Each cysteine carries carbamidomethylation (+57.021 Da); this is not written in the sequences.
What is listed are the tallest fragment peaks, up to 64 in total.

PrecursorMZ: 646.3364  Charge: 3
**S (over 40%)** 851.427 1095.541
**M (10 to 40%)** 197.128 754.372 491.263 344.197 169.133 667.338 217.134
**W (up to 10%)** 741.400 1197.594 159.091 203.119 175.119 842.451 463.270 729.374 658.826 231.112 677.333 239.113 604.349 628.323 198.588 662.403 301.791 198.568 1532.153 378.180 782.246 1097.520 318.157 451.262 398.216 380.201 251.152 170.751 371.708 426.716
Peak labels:
1095.541: y9
197.128: b2
169.133: a2
741.400: b7
175.119: y1
842.451: b8
628.323: b12 2+
398.216: y6 2+
Putative IDs:
1) VPLKESSTNADLGRM(ox)FR, fairly confident, 90%
Elemental formula: C82H137N25O27S | Monoisotopic mass: 1935.9836 Da | Error: +1.9 ppm | Intensity explained: 32% | Backbone bonds with an ion: 6 of 16 | Protein: Uncharacterized protein (SMACR_08172, A0A8S8ZNS2) | Observed mass: 1935.987 Da

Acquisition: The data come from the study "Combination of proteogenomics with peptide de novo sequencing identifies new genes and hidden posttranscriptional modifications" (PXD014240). The sample material stems from Sordaria macrospora. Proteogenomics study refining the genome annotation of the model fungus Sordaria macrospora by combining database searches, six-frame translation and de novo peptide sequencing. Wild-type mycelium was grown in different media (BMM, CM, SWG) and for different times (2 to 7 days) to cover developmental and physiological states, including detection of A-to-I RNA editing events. Sample details: strain: R19027 (wild type); genotype: wild type; genome: PRJNA391581; material: mycelium; time: 7 days; medium: BMM liquid medium; method: trypsin digestion, pH 8. The protease here was trypsin.